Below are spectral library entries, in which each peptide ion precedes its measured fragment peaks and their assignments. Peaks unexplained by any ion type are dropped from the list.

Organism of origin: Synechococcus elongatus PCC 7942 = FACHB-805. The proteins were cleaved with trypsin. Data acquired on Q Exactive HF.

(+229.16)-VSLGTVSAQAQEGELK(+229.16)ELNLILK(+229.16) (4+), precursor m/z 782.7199
<pre>
230.170,"1.000" [whole tag]
287.135,"0.076" [internal-SAQ]
329.239,"0.080" [b1+]
376.276,"0.602" [y1+]
489.360,"0.508" [y2+]
529.354,"0.088" [b3+]
586.375,"0.166" [b4+]
602.444,"0.197" [y3+]
669.414,"0.109" [b5-H2O+]
687.424,"0.328" [b5+]
786.497,"0.176" [b6+]
829.573,"0.088" [y5+]
855.514,"0.102" [b7-H2O+]
864.555,"0.111" [y11++]
873.527,"0.142" [b7+]
929.077,"0.087" [y12++]
944.570,"0.071" [b8+]
1072.622,"0.085" [b9+]
</pre>
Est. probability: 0.99

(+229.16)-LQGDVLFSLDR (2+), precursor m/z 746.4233
<pre>
112.087,"0.084" [immonium R-NH3]
120.081,"0.549" [immonium F]
158.093,"0.159" [y1-NH3+]
173.129,"0.051" [internal-SL-CO]
175.119,"1.000" [y1+]
201.124,"0.070" [internal-SL]
229.118,"0.052" [internal-LD]
230.170,"0.917" [whole tag]
273.120,"0.151" [y2-NH3+]
301.115,"0.053" [internal-QGD]
315.259,"0.212" [a1+]
343.255,"0.275" [b1+]
386.203,"0.047" [y3-NH3+]
443.319,"0.045" [a2+]
471.313,"0.119" [b2+]
490.262,"0.054" [y4+]
528.334,"0.045" [b3+]
637.331,"0.046" [y5+]
643.362,"0.455" [b4+]
742.430,"0.317" [b5+]
849.483,"0.295" [y7+]
855.514,"0.232" [b6+]
1002.583,"0.072" [b7+]
1021.532,"0.097" [y9+]
1071.609,"0.046" [b8-H2O+]
1132.567,"0.061" [y10-NH3+]
1149.589,"0.099" [y10+]
1317.726,"0.073" [b10+]
</pre>
Est. probability: 0.99